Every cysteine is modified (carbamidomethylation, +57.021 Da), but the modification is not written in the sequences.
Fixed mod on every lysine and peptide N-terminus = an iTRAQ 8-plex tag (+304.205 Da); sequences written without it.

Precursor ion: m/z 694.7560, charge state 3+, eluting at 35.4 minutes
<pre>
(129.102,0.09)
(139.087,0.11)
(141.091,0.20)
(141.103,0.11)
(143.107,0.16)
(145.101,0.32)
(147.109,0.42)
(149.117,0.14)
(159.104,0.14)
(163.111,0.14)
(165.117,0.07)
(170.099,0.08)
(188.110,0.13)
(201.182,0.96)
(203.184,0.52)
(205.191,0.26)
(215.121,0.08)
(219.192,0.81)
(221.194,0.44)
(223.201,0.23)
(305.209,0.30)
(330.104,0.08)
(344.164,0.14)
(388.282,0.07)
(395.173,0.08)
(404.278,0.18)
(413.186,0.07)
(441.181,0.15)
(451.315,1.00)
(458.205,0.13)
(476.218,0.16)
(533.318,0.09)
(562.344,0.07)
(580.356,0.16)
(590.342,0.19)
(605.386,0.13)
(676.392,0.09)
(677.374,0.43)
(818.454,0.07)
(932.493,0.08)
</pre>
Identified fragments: 451.315 -> y1 +K | 605.386 -> y3 +GP | 404.278 -> b1 +V | 533.318 -> b2 +E | 590.342 -> b3 +G | 818.454 -> b5 +LD | 932.493 -> b7 +GG | 562.344 -> a3 | 305.209 -> tag ion
First choice: VEGLDGGLKGPK
Confidence: 99%
Modifications: only the fixed ones | Molecular formula: C72[13C]21H160N23[15N]3O26 | Error: -7.2 ppm | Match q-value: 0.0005

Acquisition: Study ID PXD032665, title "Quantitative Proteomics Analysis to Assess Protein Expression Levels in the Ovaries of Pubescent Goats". Sample species: Capra hircus. Sample conditions: strain: Anhui white goat; material: ovary; itraq mix: prepubertal and pubertal ovaries. Digestion was done with trypsin. Spectra from Q Exactive HF.